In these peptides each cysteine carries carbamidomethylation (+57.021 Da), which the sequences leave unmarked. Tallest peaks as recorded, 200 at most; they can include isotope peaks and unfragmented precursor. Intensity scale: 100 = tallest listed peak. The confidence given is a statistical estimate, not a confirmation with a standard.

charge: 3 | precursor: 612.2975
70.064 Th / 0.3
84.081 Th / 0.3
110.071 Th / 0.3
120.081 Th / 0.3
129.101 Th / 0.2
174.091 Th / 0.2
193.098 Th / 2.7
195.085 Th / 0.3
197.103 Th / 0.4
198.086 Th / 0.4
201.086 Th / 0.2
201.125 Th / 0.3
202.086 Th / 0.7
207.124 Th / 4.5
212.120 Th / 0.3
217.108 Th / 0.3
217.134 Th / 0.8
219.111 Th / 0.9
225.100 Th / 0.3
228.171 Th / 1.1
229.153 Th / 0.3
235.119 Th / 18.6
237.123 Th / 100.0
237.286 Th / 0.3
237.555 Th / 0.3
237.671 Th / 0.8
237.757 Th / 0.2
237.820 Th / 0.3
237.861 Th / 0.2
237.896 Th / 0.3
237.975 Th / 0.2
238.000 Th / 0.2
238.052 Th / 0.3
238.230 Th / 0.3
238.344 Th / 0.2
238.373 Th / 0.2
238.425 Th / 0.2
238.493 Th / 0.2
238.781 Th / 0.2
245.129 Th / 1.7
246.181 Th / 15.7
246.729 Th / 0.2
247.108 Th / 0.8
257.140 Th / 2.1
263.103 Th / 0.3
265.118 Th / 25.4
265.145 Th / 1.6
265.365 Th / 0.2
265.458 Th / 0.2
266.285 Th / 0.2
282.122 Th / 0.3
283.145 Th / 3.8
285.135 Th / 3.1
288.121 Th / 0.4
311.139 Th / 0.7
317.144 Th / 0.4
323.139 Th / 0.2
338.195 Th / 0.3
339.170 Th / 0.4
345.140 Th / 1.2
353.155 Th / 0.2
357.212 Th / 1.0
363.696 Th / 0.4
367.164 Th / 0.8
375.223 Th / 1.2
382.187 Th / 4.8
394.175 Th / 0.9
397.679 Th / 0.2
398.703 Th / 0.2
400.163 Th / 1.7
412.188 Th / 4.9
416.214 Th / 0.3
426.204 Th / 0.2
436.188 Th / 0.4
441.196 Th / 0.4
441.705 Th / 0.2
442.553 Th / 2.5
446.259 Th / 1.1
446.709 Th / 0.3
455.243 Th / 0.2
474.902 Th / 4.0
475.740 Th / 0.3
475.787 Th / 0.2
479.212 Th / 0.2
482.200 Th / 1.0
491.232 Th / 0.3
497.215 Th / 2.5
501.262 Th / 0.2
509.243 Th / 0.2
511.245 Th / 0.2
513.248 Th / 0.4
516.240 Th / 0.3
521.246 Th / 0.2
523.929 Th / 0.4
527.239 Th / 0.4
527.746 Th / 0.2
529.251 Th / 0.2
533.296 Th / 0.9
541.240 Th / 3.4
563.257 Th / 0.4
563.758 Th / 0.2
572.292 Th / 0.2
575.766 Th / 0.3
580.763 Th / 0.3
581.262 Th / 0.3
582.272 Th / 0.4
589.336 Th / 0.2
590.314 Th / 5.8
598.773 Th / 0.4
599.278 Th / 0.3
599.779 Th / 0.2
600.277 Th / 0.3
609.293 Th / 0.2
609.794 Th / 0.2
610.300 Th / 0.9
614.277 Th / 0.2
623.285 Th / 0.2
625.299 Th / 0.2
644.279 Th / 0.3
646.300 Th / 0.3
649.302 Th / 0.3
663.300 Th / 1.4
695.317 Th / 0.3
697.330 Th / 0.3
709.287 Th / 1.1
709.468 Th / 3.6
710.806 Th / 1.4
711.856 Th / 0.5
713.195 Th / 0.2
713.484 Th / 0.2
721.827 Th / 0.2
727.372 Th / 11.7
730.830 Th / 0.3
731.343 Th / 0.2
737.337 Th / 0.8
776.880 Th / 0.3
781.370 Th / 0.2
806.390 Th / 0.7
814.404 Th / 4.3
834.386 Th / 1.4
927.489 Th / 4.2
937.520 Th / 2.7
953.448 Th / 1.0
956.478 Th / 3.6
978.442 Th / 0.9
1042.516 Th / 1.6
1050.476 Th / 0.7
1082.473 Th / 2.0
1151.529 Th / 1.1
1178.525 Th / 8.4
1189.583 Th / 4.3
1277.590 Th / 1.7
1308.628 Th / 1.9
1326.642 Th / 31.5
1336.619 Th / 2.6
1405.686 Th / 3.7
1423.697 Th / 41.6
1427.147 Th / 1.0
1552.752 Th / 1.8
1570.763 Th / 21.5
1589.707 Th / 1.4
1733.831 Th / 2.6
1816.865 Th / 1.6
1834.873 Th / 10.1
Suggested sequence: TYFVNTEM[+15.9949]SRSQISR (0.90)
Modifications: oxidation on M8
Molecular formula: C77H123N23O27S
Monoisotopic mass: 1833.8679 Da
Mass error: +1.5 ppm
Intensity explained: 52%
Cleavages seen: 6 of 14
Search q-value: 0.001
Taxon: Canis lupus
Observed mass: 1833.871 Da
Order not fixed by the main ion series: V4-N5, T6-R10, S11-Q12, I13-R15
Peak identities: 120.081: immonium F | 201.125: int IS | 237.123: a2 | 247.108: b2-H2O | 265.118: b2 | 283.145: int YF-CO | 311.139: int YF | 345.140: int NTE | 394.175: b3-H2O | 412.188: b3 | 416.214: int SQIS | 614.277: b10-H2O^2+ | 623.285: b10^2+ | 625.299: b5 | 721.827: b12-H2O^2+ | 730.830: b12^2+ | 776.880: y13-H2O^2+ | 1405.686: y12-H2O | 1423.697: y12 | 1552.752: y13-H2O | 1570.763: y13 | 1733.831: y14 | 1834.873: prec

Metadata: Sample conditions: extract: tryptic peptide digest. Enzyme: trypsin. The experiment used timsTOF HT as its mass spectrometer.